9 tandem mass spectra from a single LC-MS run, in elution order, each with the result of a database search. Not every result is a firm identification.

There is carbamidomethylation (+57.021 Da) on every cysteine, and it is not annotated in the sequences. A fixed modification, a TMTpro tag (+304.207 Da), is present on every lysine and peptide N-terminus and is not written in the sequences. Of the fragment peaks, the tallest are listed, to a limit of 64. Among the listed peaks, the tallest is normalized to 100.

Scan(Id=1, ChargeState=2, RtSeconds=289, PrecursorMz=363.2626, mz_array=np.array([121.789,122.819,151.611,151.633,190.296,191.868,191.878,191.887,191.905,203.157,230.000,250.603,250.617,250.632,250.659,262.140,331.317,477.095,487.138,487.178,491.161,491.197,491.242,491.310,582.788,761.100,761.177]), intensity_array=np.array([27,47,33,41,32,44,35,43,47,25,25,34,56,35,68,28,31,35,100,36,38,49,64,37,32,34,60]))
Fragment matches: none made
Peptide call: no confident match

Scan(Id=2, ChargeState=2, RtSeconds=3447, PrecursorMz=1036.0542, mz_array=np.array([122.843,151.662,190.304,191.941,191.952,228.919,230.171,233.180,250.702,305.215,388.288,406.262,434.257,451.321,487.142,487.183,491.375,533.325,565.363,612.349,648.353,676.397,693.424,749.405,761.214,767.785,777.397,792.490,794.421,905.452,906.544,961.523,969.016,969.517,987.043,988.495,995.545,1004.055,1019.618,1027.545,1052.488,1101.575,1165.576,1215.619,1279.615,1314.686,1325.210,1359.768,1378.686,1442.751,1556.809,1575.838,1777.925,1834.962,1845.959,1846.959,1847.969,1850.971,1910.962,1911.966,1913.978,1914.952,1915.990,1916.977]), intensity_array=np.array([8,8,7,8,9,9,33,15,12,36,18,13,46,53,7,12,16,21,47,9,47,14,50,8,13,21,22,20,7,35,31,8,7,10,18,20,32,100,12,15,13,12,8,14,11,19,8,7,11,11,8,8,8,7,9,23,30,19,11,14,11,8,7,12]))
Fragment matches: tag ion at 305.215; a(1) at 406.262; b(1) at 434.257; y(1) at 451.321; b(2) at 533.325; y(2) at 565.363; b(3) at 648.353; y(3)-17 at 676.397; y(3) at 693.424; a(4) at 749.405; b(4) at 777.397; y(4) at 792.490; b(5) at 905.452; b(6)-64 at 988.495; prec-64(2+) at 1004.055; y(6) at 1019.618; prec-17(2+) at 1027.545; b(6) at 1052.488; b(7)-64 at 1101.575; b(7) at 1165.576; b(8)-64 at 1215.619; b(8) at 1279.615; b(9)-64 at 1314.686; b(9) at 1378.686; b(10)-64 at 1442.751
Peptide call: EVDEQM[Oxidation]LNVQNK
Posterior probability: 0.99

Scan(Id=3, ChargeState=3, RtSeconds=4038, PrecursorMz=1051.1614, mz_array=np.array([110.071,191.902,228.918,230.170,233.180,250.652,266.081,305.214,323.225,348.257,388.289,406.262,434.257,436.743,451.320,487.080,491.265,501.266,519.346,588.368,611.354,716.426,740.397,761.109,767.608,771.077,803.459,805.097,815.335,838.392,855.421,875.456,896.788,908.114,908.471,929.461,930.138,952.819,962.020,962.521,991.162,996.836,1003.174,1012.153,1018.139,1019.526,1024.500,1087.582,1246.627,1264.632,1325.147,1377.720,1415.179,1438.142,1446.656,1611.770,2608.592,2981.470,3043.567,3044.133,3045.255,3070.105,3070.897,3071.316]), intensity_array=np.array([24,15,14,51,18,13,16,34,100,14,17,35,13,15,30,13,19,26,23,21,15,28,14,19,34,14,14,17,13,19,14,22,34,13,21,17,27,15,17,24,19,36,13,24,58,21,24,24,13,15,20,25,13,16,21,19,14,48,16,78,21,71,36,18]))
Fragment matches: tag ion at 305.214; b(1) at 406.262; y(1) at 451.320; y(8) at 1246.627; b(9) at 1264.632
Peptide call: TAFQDNPGEQEGPETTQS[Phospho]AGRDK
Posterior probability: 0.20
Alternatives: TAFQDNPGEQEGPETT[Phospho]QSAGRDK (prob. 0.05); TAFQDNPGEQEGPET[Phospho]TQSAGRDK (prob. 0.05)

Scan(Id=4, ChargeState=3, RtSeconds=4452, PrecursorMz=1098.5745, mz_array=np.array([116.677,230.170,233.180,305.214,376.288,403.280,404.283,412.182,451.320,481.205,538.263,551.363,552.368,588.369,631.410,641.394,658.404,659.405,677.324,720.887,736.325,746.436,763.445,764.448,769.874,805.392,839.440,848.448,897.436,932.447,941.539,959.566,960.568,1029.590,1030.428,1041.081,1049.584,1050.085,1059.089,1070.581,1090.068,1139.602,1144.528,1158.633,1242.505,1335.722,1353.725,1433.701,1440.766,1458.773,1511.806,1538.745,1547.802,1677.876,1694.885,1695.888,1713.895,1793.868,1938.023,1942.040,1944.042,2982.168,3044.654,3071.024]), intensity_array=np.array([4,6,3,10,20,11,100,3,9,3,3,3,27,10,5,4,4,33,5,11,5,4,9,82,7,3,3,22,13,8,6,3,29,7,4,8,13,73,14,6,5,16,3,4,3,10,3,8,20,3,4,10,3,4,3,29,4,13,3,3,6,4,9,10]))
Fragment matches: tag ion at 305.214; a(1) at 376.288; b(1) at 404.283; b(3) at 588.369; b(12)(2+) at 805.392; b(6)-18 at 941.539; b(6) at 959.566; y(16)(2+) at 1041.081; b(12)-98 at 1511.806
Peptide call: VPSRTNSS[Phospho]PLEGISSESSWKTTVR
Posterior probability: 0.45
Alternatives: VPSRTNS[Phospho]SPLEGISSESSWKTTVR (prob. 0.10)

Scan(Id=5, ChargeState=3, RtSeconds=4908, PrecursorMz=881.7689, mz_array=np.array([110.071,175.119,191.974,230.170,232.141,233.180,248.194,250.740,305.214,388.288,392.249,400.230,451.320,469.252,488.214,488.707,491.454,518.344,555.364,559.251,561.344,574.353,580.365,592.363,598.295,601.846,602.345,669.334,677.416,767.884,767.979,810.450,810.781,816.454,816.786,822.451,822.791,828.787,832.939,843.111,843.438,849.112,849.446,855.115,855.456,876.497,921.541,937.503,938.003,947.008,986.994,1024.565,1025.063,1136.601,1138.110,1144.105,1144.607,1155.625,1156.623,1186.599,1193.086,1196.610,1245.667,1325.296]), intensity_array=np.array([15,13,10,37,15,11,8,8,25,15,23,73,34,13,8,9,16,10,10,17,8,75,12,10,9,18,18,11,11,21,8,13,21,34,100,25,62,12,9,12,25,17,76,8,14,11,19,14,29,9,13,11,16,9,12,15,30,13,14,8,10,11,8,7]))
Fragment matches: y(1) at 175.119; y(2) at 232.141; tag ion at 305.214; b(1) at 392.249; y(4) at 400.230; y(5)-98 at 469.252; b(3)-98 at 574.353; y(6)-98 at 598.295; y(9)-98(2+) at 601.846; y(9)-98(2+) M+1 at 602.345; y(7)-98 at 669.334; prec-98(3+) at 849.112; y(16)-98(2+) at 937.503; y(16)-98(2+) M+1 at 938.003; b(10)-98 at 1245.667
Peptide call: SLS[Phospho]PLSGTTDTKAES[Phospho]PAGR
Posterior probability: 0.60
Alternatives: SLSPLS[Phospho]GTTDTKAES[Phospho]PAGR (prob. 0.15)

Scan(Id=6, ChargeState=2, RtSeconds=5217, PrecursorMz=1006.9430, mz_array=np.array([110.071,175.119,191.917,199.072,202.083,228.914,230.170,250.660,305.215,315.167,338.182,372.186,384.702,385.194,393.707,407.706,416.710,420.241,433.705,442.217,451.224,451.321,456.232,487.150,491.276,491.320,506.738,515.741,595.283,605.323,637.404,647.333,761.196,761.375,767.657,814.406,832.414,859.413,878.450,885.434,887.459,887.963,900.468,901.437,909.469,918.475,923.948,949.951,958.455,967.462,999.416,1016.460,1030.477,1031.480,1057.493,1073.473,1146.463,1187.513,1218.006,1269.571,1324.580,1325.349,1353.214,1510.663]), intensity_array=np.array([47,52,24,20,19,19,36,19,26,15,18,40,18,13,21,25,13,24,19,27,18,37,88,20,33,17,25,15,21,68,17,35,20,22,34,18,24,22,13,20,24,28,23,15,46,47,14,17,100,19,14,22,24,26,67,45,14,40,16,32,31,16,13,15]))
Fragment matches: none made
Peptide call: unidentified

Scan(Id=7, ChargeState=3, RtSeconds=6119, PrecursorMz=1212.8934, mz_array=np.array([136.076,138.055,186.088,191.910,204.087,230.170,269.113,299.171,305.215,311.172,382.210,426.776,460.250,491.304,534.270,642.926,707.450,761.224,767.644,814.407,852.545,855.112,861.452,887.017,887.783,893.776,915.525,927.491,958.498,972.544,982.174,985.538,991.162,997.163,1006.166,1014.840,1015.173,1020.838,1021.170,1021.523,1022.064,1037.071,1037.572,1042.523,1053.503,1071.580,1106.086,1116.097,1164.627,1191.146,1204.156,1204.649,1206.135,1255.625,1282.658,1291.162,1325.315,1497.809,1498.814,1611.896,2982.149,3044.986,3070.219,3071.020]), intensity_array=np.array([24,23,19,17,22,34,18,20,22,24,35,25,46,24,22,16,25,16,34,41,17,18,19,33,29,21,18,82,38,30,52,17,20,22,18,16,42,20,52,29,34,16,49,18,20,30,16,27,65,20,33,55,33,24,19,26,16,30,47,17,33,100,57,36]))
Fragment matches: none made
Peptide call: no confident match

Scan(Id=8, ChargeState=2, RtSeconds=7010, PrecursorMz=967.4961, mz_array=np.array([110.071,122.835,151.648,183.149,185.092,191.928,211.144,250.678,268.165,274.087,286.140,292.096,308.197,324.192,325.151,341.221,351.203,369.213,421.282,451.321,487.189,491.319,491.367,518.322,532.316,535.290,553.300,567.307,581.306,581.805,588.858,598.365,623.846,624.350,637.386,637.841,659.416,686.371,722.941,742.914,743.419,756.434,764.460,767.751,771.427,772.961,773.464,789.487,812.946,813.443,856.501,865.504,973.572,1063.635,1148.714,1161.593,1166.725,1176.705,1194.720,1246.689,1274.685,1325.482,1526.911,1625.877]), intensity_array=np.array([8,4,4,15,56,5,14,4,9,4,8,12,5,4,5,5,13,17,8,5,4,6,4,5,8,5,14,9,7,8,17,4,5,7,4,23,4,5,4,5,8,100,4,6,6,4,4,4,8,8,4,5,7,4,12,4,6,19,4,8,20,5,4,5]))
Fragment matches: none made
Peptide call: unknown

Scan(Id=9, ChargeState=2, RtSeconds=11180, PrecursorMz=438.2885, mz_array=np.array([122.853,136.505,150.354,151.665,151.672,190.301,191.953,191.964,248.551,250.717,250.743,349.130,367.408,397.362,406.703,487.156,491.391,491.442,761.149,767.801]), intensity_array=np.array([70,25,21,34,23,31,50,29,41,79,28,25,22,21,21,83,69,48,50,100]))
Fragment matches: none made
Peptide call: none found

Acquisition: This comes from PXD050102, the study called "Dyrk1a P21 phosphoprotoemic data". The sample was sourced from Mus musculus. Whole brains snap-frozen, trypsin-digested, fractionated by solid-phase extraction; phosphopeptides enriched by site-specific antibody immunoaffinity (protein A beads); LC-MS/MS on Orbitrap Fusion. The sample: material: whole brain; time: postnatal day 21; extract: phosphopeptide immunoaffinity enrichment. Digestion enzyme: trypsin. MS/MS on Orbitrap Fusion, fragmentation by HCD.